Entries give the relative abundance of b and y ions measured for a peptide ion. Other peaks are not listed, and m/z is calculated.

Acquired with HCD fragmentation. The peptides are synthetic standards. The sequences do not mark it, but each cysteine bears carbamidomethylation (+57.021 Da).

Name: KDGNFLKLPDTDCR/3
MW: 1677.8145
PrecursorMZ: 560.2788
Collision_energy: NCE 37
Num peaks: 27
175.119 8 y(1)
244.129 5 b(2)
301.151 1 b(3)
335.150 100 y(2)
382.156 32 y(6)^2+
415.194 6 b(4)
438.698 2 y(7)^2+
450.177 4 y(3)
458.766 4 b(8)^2+
502.745 1 y(8)^2+
507.293 1 b(9)^2+
551.224 41 y(4)
559.287 1 y(9)^2+
562.262 10 b(5)
564.806 1 b(10)^2+
632.821 1 y(10)^2+
666.251 29 y(5)
672.843 1 b(12)^2+
675.346 19 b(6)
718.354 1 y(12)^2+
763.304 90 y(6)
775.867 1 y(13)^2+
803.441 10 b(7)
876.388 14 y(7)
916.525 2 b(8)
1004.483 7 y(8)
1117.567 1 y(9)

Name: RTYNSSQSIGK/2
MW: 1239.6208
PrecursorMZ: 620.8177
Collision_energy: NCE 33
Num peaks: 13
147.113 29 y(1)
204.134 100 y(2)
317.218 26 y(3)
404.250 17 y(4)
421.219 6 b(3)
462.712 17 b(8)^2+
535.262 14 b(4)
622.294 14 b(5)
709.326 22 b(6)
837.385 38 b(7)
924.417 82 b(8)
1037.501 38 b(9)
1094.522 31 b(10)

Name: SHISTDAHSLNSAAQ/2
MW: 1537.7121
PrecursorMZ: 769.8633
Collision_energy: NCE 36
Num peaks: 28
147.076 17 y(1)
218.114 11 y(2)
225.098 100 b(2)
289.151 1 y(3)
338.182 28 b(3)
425.196 8 b(8)^2+
468.712 9 b(9)^2+
525.254 2 b(10)^2+
526.262 1 b(5)
582.276 7 b(11)^2+
625.792 4 b(12)^2+
641.289 5 b(6)
661.310 1 b(13)^2+
696.829 1 b(14)^2+
712.326 13 b(7)
827.401 3 y(8)
849.385 4 b(8)
898.438 1 y(9)
936.417 3 b(9)
1013.465 1 y(10)
1049.501 1 b(10)
1114.512 1 y(11)
1163.544 1 b(11)
1201.544 2 y(12)
1250.576 1 b(12)
1314.628 1 y(13)
1321.613 1 b(13)
1392.650 1 b(14)

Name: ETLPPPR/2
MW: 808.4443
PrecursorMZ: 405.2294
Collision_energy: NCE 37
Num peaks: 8
175.119 24 y(1)
231.098 7 b(2)
233.642 25 y(4)^2+
272.172 20 y(2)
369.224 65 y(3)
466.277 100 y(4)
579.361 10 y(5)
680.409 1 y(6)

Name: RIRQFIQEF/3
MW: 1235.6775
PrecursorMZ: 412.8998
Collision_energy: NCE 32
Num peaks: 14
166.086 77 y(1)
213.650 2 b(3)^2+
270.192 1 b(2)
277.680 14 b(4)^2+
295.129 1 y(2)
351.214 59 b(5)^2+
407.756 64 b(6)^2+
426.294 3 b(3)
471.785 100 b(7)^2+
536.307 41 b(8)^2+
554.352 1 b(4)
701.421 4 b(5)
814.505 4 b(6)
942.563 1 b(7)

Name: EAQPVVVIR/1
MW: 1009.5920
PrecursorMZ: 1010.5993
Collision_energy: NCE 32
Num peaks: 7
175.119 100 y(1)
329.146 42 b(3)
426.198 21 b(4)
525.267 52 b(5)
624.335 57 b(6)
682.461 24 y(6)
881.557 60 y(8)